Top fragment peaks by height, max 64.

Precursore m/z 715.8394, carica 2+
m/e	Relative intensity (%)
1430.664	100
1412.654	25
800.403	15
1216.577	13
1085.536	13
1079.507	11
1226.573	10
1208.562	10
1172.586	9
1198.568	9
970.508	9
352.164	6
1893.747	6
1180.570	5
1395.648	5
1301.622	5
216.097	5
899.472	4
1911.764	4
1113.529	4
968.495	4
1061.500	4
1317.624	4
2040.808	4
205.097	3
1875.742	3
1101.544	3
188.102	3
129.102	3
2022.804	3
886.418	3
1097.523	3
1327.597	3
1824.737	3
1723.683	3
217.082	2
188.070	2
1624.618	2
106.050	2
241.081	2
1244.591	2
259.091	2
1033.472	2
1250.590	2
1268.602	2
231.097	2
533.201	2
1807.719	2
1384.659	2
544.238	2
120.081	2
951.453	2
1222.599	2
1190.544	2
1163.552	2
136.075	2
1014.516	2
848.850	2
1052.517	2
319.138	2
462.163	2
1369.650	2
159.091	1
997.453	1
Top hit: EEASKRSYQFW
Estimated probability: 99%
Molecular formula: C65H91N17O20 | Calculated mass: 1429.6626 Da | Precursor mass error: +1.1 ppm | Bonds covered: 8 of 10 | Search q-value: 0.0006 | Organism: Homo sapiens | Neutral mass: 1429.664 Da | Order not shown by the fragments: R6-Y8
Ions assigned: parent+ 1430.664; b(9)+ 1079.507; b(10)+ 1226.573; b(10)-H2O+ 1208.562; y(9)+ 1172.586; y(2)+ 352.164; y(10)+ 1301.622; b(9)-H2O+ 1061.500; y(1)+ 205.097; y(8)+ 1101.544; y(6)+ 886.418; b(2)-H2O+ 241.081; b(2)+ 259.091; a(2)+ 231.097; Imm-F 120.081; b(8)+ 951.453; Imm-Y 136.075; y(7)+ 1014.516; Imm-W 159.091
Probable co-eluting peptide: NTMDAVPRIDHY [z=2] - b(2)+ 216.097; y(2)+ 319.138; b(4)+ 462.163; b(5)+ 533.201; y(6)+ 800.403; y(7)+ 899.472; y(8)+ 970.508; y(9)+ 1085.536; b(10)+ 1113.529; y(10)+ 1216.577; b(11)+ 1250.590; y(11)+ 1317.624

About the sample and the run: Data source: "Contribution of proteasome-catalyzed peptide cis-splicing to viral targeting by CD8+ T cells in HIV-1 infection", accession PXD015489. Derived from Homo sapiens. Sample conditions: strain: C8166; material: T cell line cells; treatment: uninfected; extract: HLA class I-bound peptides (W6/32 immunoprecipitation). A protease was not used on the sample before the peptides were measured. Source instrument: Orbitrap Fusion Lumos.